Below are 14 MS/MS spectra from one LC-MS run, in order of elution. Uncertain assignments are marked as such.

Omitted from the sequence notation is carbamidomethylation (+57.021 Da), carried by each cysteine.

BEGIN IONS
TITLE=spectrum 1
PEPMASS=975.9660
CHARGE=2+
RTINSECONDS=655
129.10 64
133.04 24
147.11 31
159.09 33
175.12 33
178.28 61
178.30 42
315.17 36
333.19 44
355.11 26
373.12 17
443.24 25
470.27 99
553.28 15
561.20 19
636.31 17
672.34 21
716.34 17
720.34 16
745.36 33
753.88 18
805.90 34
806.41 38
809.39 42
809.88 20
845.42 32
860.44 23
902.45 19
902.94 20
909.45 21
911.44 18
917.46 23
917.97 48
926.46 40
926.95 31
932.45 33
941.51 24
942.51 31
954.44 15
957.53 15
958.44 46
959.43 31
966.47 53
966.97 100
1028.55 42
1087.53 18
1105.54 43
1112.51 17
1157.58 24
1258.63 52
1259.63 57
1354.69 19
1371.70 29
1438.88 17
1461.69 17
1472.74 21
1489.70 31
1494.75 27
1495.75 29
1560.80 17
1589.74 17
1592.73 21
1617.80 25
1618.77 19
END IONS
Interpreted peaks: 147.11 = y1; 941.51 = y8; 1028.55 = y9; 1157.58 = y10; 1258.63 = y11; 1371.70 = y12; 129.10 = y1-H2O; 1354.69 = y12-NH3; 373.12 = b3-H2O; 561.20 = b5-H2O; 966.47 = prec-H2O++; 133.04 = imm(C(cam)); 942.51 = y8 iso1; 966.97 = prec-H2O++ iso1; 1259.63 = y11 iso1
Likeliest peptide: ETCSTLTESPRNGLQEK isolated at M+1, fairly confident
Modifications: only the fixed ones
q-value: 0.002

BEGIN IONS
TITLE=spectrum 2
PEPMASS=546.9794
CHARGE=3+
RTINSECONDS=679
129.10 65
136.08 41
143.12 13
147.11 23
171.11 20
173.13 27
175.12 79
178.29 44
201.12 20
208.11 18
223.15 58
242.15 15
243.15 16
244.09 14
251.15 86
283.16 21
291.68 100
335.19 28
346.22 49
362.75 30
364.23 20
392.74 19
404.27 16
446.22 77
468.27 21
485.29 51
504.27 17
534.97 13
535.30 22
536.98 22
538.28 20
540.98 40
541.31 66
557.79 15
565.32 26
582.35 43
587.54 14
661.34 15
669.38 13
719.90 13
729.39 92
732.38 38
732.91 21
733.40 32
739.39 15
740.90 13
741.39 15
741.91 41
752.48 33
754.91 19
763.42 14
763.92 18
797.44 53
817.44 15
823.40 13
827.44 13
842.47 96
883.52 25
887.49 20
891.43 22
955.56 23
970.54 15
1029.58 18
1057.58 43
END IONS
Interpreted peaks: 175.12 = y1; 485.29 = y4; 243.15 = y4++; 582.35 = y5; 291.68 = y5++; 669.38 = y6; 335.19 = y6++; 557.79 = y11++; 763.42 = y15++; 171.11 = b2; 242.15 = b3; 752.48 = b8; 883.52 = b9; 970.54 = b10; 1057.58 = b11; 732.91 = b15++; 468.27 = y4-NH3; 565.32 = y5-NH3; 283.16 = y5-NH3++; 739.39 = y7-NH3; 754.91 = y15-NH3++; 143.12 = a2; 1029.58 = a11; 540.98 = prec-H2O+++; 541.31 = prec-NH3+++; 763.92 = y15++ iso1
Likeliest peptide: LGAVR[Dimethyl]GGLMSSPPGRR, fairly confident
Modifications: dimethylation on R5
Precursor error: +1.0 ppm
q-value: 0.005

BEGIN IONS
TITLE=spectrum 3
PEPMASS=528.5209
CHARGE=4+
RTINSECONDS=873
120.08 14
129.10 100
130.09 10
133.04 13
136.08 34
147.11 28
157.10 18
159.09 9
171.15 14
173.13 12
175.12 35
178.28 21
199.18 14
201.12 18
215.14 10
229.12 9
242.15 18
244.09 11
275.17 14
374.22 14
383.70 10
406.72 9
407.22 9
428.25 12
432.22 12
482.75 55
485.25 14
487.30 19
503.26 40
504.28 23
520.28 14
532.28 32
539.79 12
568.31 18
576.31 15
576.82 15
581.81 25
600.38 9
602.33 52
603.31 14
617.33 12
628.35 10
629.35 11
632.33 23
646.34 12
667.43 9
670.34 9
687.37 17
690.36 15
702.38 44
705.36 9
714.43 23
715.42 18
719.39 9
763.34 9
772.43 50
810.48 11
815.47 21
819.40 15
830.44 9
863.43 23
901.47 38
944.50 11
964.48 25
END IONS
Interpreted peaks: 147.11 = y1; 719.39 = y6; 863.43 = y8; 432.22 = y8++; 964.48 = y9; 482.75 = y9++; 532.28 = y10++; 581.81 = y11++; 646.34 = y12++; 576.31 = b6; 690.36 = b7; 819.40 = b8; 129.10 = y1-H2O; 130.09 = y1-NH3; 136.08 = imm(Y); 159.09 = imm(W)
Likeliest peptide: GGYKGLNEEVVTGSGKNSWK isolated at M+1, fairly confident
Modifications: none
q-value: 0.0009

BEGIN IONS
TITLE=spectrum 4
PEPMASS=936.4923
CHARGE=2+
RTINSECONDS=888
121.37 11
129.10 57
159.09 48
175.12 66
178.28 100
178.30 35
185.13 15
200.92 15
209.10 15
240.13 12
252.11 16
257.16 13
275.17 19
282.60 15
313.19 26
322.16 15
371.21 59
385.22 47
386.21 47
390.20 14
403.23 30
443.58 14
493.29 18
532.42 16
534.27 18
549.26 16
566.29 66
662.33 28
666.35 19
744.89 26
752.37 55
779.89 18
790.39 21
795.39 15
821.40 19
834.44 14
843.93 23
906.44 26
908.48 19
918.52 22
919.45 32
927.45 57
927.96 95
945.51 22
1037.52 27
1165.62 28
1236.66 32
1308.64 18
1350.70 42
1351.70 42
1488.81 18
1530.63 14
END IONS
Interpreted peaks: 175.12 = y1; 666.35 = y5; 795.39 = y6; 908.48 = y7; 1037.52 = y8; 1165.62 = y9; 1236.66 = y10; 1350.70 = y11; 779.89 = y13++; 843.93 = y14++; 185.13 = b2; 313.19 = b3; 945.51 = b9-H2O; 1351.70 = y11 iso1
Likeliest peptide: ALQAHNAKELEYLTNR isolated at M+1, confident
Modifications: none
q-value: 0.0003

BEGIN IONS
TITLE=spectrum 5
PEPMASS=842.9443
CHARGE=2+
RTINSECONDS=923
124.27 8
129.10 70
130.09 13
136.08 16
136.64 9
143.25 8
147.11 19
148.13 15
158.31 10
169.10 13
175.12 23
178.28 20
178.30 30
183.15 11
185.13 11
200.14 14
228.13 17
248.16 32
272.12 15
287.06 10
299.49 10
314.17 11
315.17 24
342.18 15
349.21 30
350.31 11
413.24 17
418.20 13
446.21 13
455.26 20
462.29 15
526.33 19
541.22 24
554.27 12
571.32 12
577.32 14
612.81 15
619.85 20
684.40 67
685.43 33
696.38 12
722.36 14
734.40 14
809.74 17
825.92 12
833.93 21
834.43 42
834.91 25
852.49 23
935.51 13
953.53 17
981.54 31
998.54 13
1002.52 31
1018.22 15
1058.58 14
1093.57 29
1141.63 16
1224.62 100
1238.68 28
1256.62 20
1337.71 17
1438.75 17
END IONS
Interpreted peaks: 147.11 = y1; 685.43 = y6; 1141.63 = y10; 571.32 = y10++; 1238.68 = y11; 619.85 = y11++; 200.14 = b2; 315.17 = b3; 446.21 = b4; 129.10 = y1-H2O; 130.09 = y1-NH3; 833.93 = prec-NH3++; 834.43 = prec-NH3++ iso1
Likeliest peptide: AKDMPPLMDPALKEK isolated at M+1, leaning

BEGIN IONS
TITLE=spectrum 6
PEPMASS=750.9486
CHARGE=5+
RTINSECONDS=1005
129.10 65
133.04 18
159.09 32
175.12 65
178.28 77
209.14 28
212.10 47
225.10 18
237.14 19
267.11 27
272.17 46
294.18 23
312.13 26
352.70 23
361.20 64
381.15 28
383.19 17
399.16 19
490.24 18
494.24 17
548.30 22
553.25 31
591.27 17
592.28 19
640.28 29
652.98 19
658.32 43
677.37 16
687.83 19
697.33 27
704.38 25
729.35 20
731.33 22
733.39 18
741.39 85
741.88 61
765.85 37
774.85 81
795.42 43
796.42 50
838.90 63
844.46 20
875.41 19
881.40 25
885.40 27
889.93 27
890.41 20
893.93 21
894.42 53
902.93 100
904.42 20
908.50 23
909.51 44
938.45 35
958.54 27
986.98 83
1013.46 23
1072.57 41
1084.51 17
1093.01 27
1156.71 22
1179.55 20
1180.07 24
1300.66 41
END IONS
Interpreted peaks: 175.12 = y1; 361.20 = y2; 490.24 = y3; 774.85 = y11++; 838.90 = y12++; 902.93 = y13++; 938.45 = y14++; 986.98 = y15++; 658.32 = y15+++; 1179.55 = y19++; 312.13 = b3; 399.16 = b4; 885.40 = b8; 1013.46 = b9; 640.28 = b11++; 765.85 = y11-H2O++; 893.93 = y13-H2O++; 894.42 = y13-NH3++; 381.15 = b4-H2O; 494.24 = b5-H2O; 687.83 = b12-H2O++; 731.33 = b13-H2O++; 1093.01 = b20-NH3++; 212.10 = internal-PN; 225.10 = internal-SH; 267.11 = internal-HE; 133.04 = imm(C(cam)); 159.09 = imm(W)
Likeliest peptide: SSHSICNVQHELSSPNPAQKESREENWQEWR isolated at M+1, fairly confident
Modifications: only the fixed ones
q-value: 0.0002

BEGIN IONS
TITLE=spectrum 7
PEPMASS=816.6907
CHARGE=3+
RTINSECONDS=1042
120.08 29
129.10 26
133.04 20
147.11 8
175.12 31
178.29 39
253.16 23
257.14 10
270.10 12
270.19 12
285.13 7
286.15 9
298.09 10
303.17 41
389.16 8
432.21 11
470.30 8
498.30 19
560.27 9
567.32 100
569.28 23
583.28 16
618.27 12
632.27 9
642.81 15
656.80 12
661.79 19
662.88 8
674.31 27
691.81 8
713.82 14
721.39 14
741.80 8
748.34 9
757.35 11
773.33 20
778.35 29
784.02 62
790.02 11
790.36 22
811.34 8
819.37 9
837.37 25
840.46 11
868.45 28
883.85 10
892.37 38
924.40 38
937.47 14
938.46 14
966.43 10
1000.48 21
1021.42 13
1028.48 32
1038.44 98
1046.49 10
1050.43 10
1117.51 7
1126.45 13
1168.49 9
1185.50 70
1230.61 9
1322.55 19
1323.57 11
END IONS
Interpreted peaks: 175.12 = y1; 303.17 = y2; 432.21 = y3; 560.27 = y4; 674.31 = y5; 837.37 = y6; 924.40 = y7; 1038.44 = y8; 1185.50 = y9; 661.79 = y10++; 741.80 = y11++; 892.37 = y14++; 270.19 = b2; 498.30 = b4; 819.37 = b7; 966.43 = b8; 1126.45 = b9; 632.27 = b10++; 286.15 = y2-NH3; 1021.42 = y8-NH3; 1168.49 = y9-NH3; 883.85 = y14-NH3++; 253.16 = b2-NH3; 567.32 = b5-H3PO4; 721.39 = b7-H3PO4; 868.45 = b8-H3PO4; 1028.48 = b9-H3PO4; 583.28 = b10-H3PO4++; 656.80 = b11-H3PO4++; 713.82 = b12-H3PO4++; 757.35 = b13-H3PO4++; 470.30 = a4; 784.02 = prec-H3PO4+++; 257.14 = internal-HF-CO; 270.10 = internal-CH-CO; 285.13 = internal-HF; 298.09 = internal-CH; 120.08 = imm(F); 133.04 = imm(C(cam))
Likeliest peptide: LRVES[Phospho]PGFCHFNSYNQEQR, confident
Modifications: phosphorylation on S5
Precursor error: +1.0 ppm
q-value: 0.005

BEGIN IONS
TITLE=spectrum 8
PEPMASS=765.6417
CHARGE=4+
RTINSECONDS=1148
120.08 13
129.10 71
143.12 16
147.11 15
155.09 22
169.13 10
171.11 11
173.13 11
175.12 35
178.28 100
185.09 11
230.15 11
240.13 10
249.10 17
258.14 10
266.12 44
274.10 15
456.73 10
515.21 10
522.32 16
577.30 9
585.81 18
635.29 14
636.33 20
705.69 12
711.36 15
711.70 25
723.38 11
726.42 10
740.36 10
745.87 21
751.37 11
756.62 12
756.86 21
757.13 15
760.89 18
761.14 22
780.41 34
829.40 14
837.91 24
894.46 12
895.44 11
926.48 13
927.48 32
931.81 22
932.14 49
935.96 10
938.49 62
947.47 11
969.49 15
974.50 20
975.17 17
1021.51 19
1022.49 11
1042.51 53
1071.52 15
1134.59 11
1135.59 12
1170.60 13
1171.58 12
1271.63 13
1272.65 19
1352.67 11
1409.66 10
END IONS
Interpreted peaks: 175.12 = y1; 522.32 = y4; 723.38 = y6; 780.41 = y7; 927.48 = y8; 1042.51 = y9; 1170.60 = y10; 585.81 = y10++; 1271.63 = y11; 636.33 = y11++; 931.81 = y25+++; 974.50 = y26+++; 266.12 = b2; 837.91 = b15++; 894.46 = b16++; 711.36 = b19+++; 577.30 = y10-NH3++; 249.10 = b2-NH3; 829.40 = b15-NH3++; 935.96 = b17-H2O++; 760.89 = prec-H2O++++; 761.14 = prec-NH3++++; 120.08 = imm(F); 711.70 = b19+++ iso1; 932.14 = y25+++ iso1
Likeliest peptide: HQTVQLPREGLDDQGLTKDFGNSPLHR isolated at M+1, fairly confident
Modifications: none
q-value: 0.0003

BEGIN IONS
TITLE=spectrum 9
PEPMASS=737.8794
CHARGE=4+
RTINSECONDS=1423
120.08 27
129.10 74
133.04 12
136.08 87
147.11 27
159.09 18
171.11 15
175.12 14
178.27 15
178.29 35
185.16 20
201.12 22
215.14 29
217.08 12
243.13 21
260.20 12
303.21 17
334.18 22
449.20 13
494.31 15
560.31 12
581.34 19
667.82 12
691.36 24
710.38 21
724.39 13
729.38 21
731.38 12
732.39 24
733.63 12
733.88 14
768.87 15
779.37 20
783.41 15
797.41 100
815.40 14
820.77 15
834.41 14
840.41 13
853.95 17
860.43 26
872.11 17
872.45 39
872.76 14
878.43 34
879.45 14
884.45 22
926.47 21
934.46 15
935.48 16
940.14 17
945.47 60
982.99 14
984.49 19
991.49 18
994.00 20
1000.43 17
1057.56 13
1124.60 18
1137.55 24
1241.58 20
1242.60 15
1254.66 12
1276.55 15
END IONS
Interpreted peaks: 147.11 = y1; 260.20 = y2; 494.31 = y4; 581.34 = y5; 710.38 = y6; 797.41 = y7; 884.45 = y8; 853.95 = y15++; 935.48 = y16++; 834.41 = y21+++; 872.11 = y22+++; 945.47 = y24+++; 171.11 = b2; 334.18 = b3; 1241.58 = b10; 982.99 = b16++; 934.46 = b24+++; 129.10 = y1-H2O; 984.49 = y17-NH3++; 1242.60 = y21-NH3++; 215.14 = internal-EL-CO; 217.08 = internal-SE; 243.13 = internal-EL; 449.20 = internal-GYLD; 133.04 = imm(C(cam)); 136.08 = imm(Y); 872.45 = y22+++ iso1
Likeliest peptide: LGYLDLCKDYLPDRELVSSESPHLK isolated at M+1, confident
Modifications: only the fixed ones
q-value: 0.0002

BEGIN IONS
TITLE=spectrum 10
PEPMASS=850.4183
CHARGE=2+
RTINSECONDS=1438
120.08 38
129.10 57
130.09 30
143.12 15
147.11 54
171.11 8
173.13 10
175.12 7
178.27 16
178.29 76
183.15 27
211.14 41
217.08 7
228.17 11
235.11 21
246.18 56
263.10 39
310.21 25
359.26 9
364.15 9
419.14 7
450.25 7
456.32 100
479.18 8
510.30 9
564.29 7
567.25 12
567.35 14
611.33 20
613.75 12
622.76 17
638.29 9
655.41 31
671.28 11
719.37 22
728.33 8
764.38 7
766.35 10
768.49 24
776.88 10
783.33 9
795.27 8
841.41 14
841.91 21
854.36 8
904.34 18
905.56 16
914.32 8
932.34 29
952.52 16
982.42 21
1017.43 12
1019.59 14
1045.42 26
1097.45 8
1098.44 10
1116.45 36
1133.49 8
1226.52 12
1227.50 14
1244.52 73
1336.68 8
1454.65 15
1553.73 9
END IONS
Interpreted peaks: 147.11 = y1; 246.18 = y2; 359.26 = y3; 456.32 = y4; 655.41 = y6; 768.49 = y7; 905.56 = y8; 1019.59 = y9; 510.30 = y9++; 611.33 = y11++; 1336.68 = y12; 719.37 = y13++; 776.88 = y14++; 263.10 = b2; 364.15 = b3; 479.18 = b4; 795.27 = b7; 932.34 = b8; 1045.42 = b9; 1116.45 = b10; 1244.52 = b11; 622.76 = b11++; 1454.65 = b13; 1553.73 = b14; 129.10 = y1-H2O; 130.09 = y1-NH3; 228.17 = y2-H2O; 567.35 = y5-NH3; 1098.44 = b10-H2O; 613.75 = b11-H2O++; 235.11 = a2; 904.34 = a8; 1017.43 = a9; 841.41 = prec-H2O++; 841.91 = prec-NH3++; 183.15 = internal-PL-CO; 211.14 = internal-PL; 217.08 = internal-DT; 310.21 = internal-PLV; 419.14 = internal-DTDS; 450.25 = internal-HLAQ; 120.08 = imm(F)
Likeliest peptide: FDTDSDNHLAQPLVK, confident
Modifications: none
Precursor error: +0.4 ppm
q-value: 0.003
Cleavage: one end was not made by the enzyme

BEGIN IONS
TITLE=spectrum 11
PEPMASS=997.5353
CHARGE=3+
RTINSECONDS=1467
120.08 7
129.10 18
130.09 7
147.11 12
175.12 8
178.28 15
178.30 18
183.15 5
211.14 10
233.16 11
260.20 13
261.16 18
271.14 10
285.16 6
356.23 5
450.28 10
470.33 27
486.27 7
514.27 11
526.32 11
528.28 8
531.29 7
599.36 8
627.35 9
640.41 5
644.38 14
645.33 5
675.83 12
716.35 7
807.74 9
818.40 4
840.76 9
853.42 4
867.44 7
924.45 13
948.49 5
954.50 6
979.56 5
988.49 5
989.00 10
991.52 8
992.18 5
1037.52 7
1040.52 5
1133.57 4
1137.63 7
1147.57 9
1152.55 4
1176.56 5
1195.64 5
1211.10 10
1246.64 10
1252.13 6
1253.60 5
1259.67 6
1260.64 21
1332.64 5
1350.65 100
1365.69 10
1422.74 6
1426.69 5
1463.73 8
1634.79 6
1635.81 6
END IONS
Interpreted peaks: 147.11 = y1; 260.20 = y2; 470.33 = y4; 1137.63 = y19++; 1259.67 = y21++; 954.50 = y24+++; 716.35 = b6; 1176.56 = b10; 645.33 = b11++; 1211.10 = b20++; 1260.64 = b21++; 1365.69 = b23++; 129.10 = y1-H2O; 130.09 = y1-NH3; 1422.74 = y24-NH3++; 1252.13 = b21-NH3++; 991.52 = prec-NH3+++; 120.08 = imm(F)
Likeliest peptide: KTELEDHSVHLLFSANRWEQVPLIK isolated at M+1, fairly confident
Modifications: none
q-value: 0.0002

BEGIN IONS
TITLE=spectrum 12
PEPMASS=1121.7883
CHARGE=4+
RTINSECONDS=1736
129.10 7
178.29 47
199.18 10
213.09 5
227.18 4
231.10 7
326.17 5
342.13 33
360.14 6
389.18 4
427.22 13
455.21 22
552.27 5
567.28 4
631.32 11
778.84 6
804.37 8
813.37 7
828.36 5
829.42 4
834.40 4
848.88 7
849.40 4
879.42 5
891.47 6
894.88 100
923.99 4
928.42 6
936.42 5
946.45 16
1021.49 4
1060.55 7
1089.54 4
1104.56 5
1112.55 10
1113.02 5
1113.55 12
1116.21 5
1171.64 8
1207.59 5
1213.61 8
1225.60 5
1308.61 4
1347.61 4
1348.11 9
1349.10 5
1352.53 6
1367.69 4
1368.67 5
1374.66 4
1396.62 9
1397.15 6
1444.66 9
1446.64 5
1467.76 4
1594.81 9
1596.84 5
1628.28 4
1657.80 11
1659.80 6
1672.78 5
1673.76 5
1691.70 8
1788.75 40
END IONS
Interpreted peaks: 631.32 = y5; 849.40 = y7; 946.45 = y8; 1347.61 = y24++; 1444.66 = y26++; 227.18 = b2; 1112.55 = b9; 1213.61 = b10; 1367.69 = b12; 1594.81 = b14; 129.10 = y1-H2O; 199.18 = a2; 1113.55 = b9 iso1; 1348.11 = y24++ iso1
Likeliest peptide: LLEDYEIHVTPGVQPPPPQMGEIISCCGGTFLPSMPHSYK isolated at M+2, tentative

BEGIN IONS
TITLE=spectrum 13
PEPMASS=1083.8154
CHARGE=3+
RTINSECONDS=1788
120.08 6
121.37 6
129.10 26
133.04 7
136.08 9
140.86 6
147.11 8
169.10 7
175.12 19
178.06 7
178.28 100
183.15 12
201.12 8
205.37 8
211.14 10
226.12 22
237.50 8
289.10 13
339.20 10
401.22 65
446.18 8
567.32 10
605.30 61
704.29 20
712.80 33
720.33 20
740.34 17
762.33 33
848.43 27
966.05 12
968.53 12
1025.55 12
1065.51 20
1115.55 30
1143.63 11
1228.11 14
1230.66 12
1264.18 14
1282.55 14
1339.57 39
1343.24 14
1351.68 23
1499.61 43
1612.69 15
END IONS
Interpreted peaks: 175.12 = y1; 401.22 = y3; 605.30 = y5; 720.33 = y6; 1065.51 = y9; 1282.55 = y11; 1339.57 = y12; 1499.61 = y13; 1612.69 = y14; 289.10 = b2; 712.80 = b13++; 762.33 = b14++; 446.18 = b8-NH3++; 704.29 = b13-NH3++; 133.04 = a1; 120.08 = imm(F)
Likeliest peptide: CQGTGFKEEMAANVLLCGGCTMLDGFPER isolated at M+1, fairly confident
Modifications: only the fixed ones
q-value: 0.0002

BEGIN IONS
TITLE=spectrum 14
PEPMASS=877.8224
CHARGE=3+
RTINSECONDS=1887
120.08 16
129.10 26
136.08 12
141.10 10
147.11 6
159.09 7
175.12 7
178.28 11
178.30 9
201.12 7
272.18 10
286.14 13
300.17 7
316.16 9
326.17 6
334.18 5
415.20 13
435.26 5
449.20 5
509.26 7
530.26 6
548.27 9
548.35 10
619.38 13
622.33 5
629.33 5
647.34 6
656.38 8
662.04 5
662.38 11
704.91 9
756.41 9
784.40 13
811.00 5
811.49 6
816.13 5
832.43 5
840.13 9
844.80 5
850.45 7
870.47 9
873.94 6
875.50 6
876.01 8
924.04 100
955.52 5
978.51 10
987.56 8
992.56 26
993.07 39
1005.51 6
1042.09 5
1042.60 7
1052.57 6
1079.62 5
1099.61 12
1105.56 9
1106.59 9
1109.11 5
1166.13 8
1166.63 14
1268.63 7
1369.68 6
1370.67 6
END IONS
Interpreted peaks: 175.12 = y1; 656.38 = y11++; 704.91 = y12++; 811.00 = y14++; 875.50 = y15++; 924.04 = y16++; 992.56 = y17++; 1042.09 = y18++; 1099.61 = y19++; 334.18 = b3; 548.27 = b5; 647.34 = b6; 784.40 = b7; 316.16 = b3-H2O; 530.26 = b5-H2O; 629.33 = b6-H2O; 756.41 = a7; 326.17 = internal-PEV; 449.20 = internal-SFVD; 120.08 = imm(F); 159.09 = imm(W); 993.07 = y17++ iso1; 1042.60 = y18++ iso1
Likeliest peptide: VSFVDVHPEVIPVQLWGLVGQRR isolated at M+1, fairly confident
Modifications: none

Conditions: The analysed material came from Mus musculus. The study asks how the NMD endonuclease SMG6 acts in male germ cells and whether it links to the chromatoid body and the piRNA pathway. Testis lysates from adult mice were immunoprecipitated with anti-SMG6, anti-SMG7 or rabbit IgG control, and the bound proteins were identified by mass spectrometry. Sample details: material: chromatoid body from testis; genotype: control (Smg6 floxed, Ngn3-Cre negative); extract: DDX4 immunoprecipitation (chromatoid body isolation). Enzymatic digestion was performed using trypsin. Fragmentation by HCD; spectra measured on LTQ Orbitrap Elite.